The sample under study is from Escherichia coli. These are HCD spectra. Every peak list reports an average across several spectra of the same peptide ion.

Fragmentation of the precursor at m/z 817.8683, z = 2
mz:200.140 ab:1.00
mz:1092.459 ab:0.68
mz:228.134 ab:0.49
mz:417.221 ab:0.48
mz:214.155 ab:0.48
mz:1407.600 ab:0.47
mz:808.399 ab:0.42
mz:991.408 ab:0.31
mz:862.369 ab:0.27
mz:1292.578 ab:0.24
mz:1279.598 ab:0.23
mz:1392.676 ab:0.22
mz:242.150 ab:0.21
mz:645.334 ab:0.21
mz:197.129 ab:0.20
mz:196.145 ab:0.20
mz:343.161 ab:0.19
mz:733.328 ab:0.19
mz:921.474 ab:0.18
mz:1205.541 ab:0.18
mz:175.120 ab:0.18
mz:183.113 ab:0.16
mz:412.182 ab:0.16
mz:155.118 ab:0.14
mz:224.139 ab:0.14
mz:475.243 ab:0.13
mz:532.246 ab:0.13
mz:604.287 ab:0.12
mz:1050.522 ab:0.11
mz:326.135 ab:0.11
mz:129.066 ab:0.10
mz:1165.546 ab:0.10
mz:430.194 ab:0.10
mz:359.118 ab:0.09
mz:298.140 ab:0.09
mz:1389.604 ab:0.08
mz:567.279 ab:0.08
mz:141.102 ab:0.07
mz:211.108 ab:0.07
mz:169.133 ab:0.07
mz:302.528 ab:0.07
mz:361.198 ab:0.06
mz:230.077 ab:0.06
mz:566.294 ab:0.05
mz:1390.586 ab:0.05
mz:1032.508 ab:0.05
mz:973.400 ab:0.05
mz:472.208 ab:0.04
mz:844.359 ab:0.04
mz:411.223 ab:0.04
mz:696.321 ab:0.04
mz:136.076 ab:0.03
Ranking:
1. NIDSLTEEEENWR: very strong
Mods: none | Chemical formula: C68H103N19O28 | Monoisotopic mass: 1633.7220 Da | Matched intensity: 53%
Marked peaks:
m/z 200.140: a2+
m/z 1092.459: y8+
m/z 228.134: b2+
m/z 1407.600: y11+
m/z 991.408: y7+
m/z 862.369: y6+
m/z 1292.578: y10+
m/z 343.161: b3+
m/z 733.328: y5+
m/z 1205.541: y9+
m/z 175.120: y1+
m/z 412.182: b4-H2O+
m/z 475.243: y3+
m/z 604.287: y4+
m/z 326.135: b3-NH3+
m/z 430.194: b4+
m/z 1389.604: y11-H2O+
m/z 211.108: b2-NH3+
m/z 361.198: y2+
m/z 1390.586: y11-NH3+
m/z 973.400: y7-H2O+
m/z 844.359: y6-H2O+